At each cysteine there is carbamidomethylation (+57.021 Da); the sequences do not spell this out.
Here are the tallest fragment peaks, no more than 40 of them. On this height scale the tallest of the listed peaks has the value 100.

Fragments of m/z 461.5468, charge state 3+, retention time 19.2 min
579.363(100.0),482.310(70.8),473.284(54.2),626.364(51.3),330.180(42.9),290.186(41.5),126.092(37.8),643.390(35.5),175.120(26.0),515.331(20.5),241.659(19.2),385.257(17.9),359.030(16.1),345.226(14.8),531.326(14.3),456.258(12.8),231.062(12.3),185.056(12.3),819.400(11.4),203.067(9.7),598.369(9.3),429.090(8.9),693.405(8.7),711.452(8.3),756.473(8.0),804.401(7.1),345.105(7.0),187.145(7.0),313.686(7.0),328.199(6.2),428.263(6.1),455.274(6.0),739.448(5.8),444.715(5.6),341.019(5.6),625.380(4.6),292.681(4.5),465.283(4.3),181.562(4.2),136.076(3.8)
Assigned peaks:
m/z 136.076: imm Y
m/z 175.120: y1
m/z 804.401: y6
Likeliest peptide: MSM[Oxidation]NVTYHEVR (0.45) / M[Oxidation]SMNVTYHEVR (0.10)
Neutral mass: 1381.619 Da
Likely interfering peptide: DDNPPPIR [z=2] - b2 231.062, b3 345.105, y3 385.257, y4 482.310, y5 579.363, y6 693.405

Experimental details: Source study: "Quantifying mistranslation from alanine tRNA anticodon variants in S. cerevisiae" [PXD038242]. This sample is of Saccharomyces cerevisiae origin. Bead-beating lysis, reduction/alkylation, LysC digestion (or Sulfo-NHS acetylation plus trypsin for Lys variants), C18 stage-tip desalting; C18 nanoLC 95-min gradient, Orbitrap Eclipse data-dependent HCD MS/MS. Experimental condition: material: cells; medium: medium lacking leucine and uracil. Digestion was done with trypsin. The instrument was Orbitrap Eclipse, and the fragmentation method was HCD.